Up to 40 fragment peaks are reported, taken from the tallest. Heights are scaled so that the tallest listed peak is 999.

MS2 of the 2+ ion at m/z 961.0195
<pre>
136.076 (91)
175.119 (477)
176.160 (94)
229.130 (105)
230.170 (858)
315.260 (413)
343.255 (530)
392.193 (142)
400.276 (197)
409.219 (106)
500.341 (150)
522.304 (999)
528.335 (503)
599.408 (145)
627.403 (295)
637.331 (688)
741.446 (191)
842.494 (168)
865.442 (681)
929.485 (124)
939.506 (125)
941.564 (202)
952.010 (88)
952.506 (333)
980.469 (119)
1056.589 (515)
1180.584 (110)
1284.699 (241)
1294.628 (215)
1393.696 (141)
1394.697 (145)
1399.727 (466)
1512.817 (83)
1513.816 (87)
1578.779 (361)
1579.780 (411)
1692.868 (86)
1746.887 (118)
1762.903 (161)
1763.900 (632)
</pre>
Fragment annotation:
175.119  y1 +R
409.219  y3 +YA
522.304  y4 +I
637.331  y5 +D
865.442  y7 +LD
980.469  y8 +D
1180.584  y10 +TV
1294.628  y11 +N
1393.696  y12 +V
1578.779  y14 +GQ
343.255  b1 +(tmt)-I
400.276  b2 +G
528.335  b3 +Q
627.403  b4 +V
741.446  b5 +N
842.494  b6 +T
941.564  b7 +V
1056.589  b8 +D
1284.699  b10 +LD
1399.727  b11 +D
1512.817  b12 +I
229.130  y2-NH3
392.193  y3-NH3
315.260  a1
500.341  a3
599.408  a4
952.010  prec-H2O++
952.506  prec-NH3++
136.076  imm Y
230.170  cleaved tag
1394.697  y12 M+1
1513.816  b12 M+1
1579.780  y14 M+1
Candidate: (tmt)-IGQVNTVDLDDIYAR, 0.99
Elemental formula: C81[13C]4H138N21[15N]O28
Calculated mass: 1920.0155 Da
Explained intensity: 88%
Backbone bonds with an ion: 12 of 14
Observed mass: 1920.024 Da

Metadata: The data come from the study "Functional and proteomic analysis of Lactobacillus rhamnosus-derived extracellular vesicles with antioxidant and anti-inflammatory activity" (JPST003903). This sample is of Lacticaseibacillus rhamnosus origin. Recorded for this sample: strain: BS-Pro-8 (KCTC 15876BP); material: bacterial vesicles (extracellular vesicles and cell-derived vesicles, pooled); method: TMT 6-plex, nano-LC C18, Orbitrap Exploris 480; tmt channels: extracellular vesicles and cell-derived vesicles. Proteolytic enzyme: trypsin. Fragmentation was done with HCD.